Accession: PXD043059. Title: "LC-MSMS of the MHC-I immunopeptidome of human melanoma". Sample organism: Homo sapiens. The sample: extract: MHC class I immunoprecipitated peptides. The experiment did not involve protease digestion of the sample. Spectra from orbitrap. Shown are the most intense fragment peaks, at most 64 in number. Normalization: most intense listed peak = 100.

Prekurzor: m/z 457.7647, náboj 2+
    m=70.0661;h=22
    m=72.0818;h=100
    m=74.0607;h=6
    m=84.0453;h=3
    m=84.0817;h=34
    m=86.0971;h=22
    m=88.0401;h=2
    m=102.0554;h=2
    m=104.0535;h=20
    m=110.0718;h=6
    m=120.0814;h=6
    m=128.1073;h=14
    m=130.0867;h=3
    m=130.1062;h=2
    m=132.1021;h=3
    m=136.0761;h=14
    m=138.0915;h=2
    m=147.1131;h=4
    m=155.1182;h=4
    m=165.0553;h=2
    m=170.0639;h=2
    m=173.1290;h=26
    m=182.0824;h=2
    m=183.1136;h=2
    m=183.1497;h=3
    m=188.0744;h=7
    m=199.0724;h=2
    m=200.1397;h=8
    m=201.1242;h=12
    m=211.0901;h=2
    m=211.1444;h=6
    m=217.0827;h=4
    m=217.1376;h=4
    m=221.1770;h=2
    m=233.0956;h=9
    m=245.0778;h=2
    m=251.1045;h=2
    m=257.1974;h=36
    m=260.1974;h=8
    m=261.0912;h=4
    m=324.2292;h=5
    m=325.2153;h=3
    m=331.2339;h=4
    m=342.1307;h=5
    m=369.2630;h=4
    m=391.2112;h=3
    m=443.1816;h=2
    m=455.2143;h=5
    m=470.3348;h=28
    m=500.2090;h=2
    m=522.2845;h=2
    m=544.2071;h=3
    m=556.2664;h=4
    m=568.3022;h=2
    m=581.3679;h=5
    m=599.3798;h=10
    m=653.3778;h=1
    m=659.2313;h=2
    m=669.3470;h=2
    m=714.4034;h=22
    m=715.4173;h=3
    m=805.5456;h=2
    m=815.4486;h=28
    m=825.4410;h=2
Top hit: VTDEPLLK [99%]
Chemical formula: C41H71N9O14
Precursor mass error: +3.1 ppm
Share of listed intensity explained: 66%
Bonds covered: 6 of 7
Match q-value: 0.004
Source protein: Intermembrane lipid transfer protein VPS13C (VPS13C, Q709C8)
Order taken from the database: P5-L6
Identified fragments: immonium V 72.0818; immonium K-NH3 84.0817; y7 815.4486; y4 470.3348; a2 173.1290; immonium P 70.0661; y6 714.4034; immonium L/I 86.0971; b2 201.1242; y5 599.3798; y2 260.1974; immonium T 74.0607; internal-PL 211.1444; internal-DEPL 455.2143; internal-DEP 342.1307; y5-H2O 581.3679; internal-PLL 324.2292; y1 147.1131; internal-TD 217.0827; immonium E-H2O 84.0453; internal-PL-CO 183.1497; y1-NH3 130.0867; b2-H2O 183.1136; immonium E 102.0554; internal-TD-H2O 199.0724; internal-TDEP 443.1816; immonium D 88.0401; internal-DE 245.0778